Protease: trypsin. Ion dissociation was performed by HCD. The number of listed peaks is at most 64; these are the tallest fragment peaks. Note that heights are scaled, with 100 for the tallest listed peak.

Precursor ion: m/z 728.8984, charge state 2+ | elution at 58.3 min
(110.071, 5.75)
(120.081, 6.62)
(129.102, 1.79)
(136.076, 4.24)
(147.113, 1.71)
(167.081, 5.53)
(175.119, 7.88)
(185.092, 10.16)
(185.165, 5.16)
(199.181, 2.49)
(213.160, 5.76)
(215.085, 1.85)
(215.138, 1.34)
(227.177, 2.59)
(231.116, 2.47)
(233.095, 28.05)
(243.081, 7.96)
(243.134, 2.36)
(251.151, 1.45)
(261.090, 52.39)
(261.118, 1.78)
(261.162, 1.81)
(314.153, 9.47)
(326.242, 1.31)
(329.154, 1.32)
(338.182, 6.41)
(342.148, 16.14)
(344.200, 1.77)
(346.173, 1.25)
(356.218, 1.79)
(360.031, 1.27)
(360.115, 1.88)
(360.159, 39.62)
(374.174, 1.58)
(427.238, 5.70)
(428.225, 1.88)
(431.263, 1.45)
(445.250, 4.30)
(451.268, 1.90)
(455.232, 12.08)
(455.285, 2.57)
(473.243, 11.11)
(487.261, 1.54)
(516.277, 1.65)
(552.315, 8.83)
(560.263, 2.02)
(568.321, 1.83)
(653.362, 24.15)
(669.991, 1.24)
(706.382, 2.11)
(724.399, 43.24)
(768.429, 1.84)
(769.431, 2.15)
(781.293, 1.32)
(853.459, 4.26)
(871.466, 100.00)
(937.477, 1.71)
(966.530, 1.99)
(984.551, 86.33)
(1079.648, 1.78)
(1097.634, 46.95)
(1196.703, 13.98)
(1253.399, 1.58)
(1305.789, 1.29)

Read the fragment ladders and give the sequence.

Given a precursor m/z of 728.8984 and a charge of 2+, the neutral mass equals 1455.782 Da.

From a start of water plus a proton (19.018), the y ions read from the C-terminal end:
y1 175.119: +156.101 = R
y2 338.182: +163.063 = Y
y3 451.268: +113.086 = L/I
y4 552.315: +101.047 = T
y5 653.362: +101.047 = T
y6 724.399: +71.037 = A
y7 871.466: +147.067 = F
y8 984.551: +113.085 = L/I
y9 1097.634: +113.083 = L/I
y10 1196.703: +99.069 = V
Gap from the last y ion to MH+: 260.09 = a gap (could be E + M, in either order)

b fragments, read from the N-terminus, starting with one proton (1.007):
b2 261.090: +260.083 = a gap (could be E + M, in either order)
b3 360.159: +99.069 = V
b4 473.243: +113.084 = L/I

Together the steps give [260.083]VLLFATTLYR, with each open stretch written as its mass. Read L as L or I.

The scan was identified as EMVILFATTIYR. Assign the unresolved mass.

EM accounts for the 260.083 gap (calc. 260.083).
Total: 1455.780 Da calculated, 1455.782 Da from the precursor.

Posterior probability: 99%
Fragment matches:
  120.081 Imm-F
  136.076 Imm-Y
  175.119 y1+
  185.165 VI-CO internal
  199.181 IL-CO internal
  213.160 VI internal
  215.138 TI internal
  227.177 IL internal
  231.116 MV internal
  233.095 a2+
  243.081 b2-H2O+
  261.090 b2+
  261.162 LF internal
  326.242 VIL internal
  338.182 y2+
  342.148 b3-H2O+
  344.200 MVI internal
  360.159 b3+
  445.250 a4+
  451.268 y3+
  455.232 b4-H2O+
  473.243 b4+
  552.315 y4+
  568.321 b5-H2O+
  653.362 y5+
  706.382 y6-H2O+
  724.399 y6+
  853.459 y7-H2O+
  871.466 y7+
  984.551 y8+
  1097.634 y9+
  1196.703 y10+